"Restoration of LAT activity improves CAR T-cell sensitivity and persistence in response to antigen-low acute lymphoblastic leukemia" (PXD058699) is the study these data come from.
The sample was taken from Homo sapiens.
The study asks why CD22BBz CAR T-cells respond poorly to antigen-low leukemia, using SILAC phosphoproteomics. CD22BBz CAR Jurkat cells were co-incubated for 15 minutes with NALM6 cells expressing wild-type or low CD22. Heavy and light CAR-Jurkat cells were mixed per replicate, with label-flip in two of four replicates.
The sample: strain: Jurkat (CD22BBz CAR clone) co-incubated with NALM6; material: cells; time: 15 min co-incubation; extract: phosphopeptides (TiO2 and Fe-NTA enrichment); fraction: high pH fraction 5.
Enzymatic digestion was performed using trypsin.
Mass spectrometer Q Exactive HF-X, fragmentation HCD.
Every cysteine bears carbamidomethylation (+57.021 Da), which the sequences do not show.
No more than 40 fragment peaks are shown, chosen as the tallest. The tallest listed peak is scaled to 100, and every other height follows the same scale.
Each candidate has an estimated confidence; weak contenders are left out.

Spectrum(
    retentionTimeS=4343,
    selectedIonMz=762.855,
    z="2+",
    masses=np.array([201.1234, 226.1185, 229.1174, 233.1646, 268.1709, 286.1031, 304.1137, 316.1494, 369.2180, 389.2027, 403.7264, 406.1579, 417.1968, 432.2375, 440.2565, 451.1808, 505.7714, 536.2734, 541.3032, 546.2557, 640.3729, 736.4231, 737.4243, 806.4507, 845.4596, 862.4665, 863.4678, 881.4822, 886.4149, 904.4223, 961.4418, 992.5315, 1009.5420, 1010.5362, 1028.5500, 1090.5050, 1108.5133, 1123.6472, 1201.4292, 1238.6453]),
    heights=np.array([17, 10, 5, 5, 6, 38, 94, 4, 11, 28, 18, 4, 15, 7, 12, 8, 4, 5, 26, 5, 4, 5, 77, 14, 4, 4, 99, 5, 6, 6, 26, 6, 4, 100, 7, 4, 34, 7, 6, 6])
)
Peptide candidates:
* TSDIFGS[Phospho]PVTATSR[Label:13C(6)] | 99%
Modified residues: phosphorylation on S7 and a heavy SILAC label on R14 | Molecular formula: C55[13C]6H100N17O26P | Intensity explained: 89% | Bonds covered: 10 of 13 | Organism: Homo sapiens | Precursor neutral mass: 1523.695 Da
Ions assigned:
y10-H3PO4	1010.54
y9-H3PO4	863.47
b3	304.11
y7	737.42
b3-H2O	286.10
y10	1108.51
a4	389.20
y9	961.44
y5	541.30
y8-H3PO4++	403.73
int(VT)	201.12
b4	417.20
y8-H3PO4	806.45
y4	440.26
y3	369.22
y9-H3PO4++	432.24
y12-H3PO4	1238.65
y8	904.42
y2	268.17
int(DI)	229.12
b5-H2O	546.26
y6	640.37
y10-H2O	1090.51
y10-H3PO4++	505.77
int(SDI)	316.15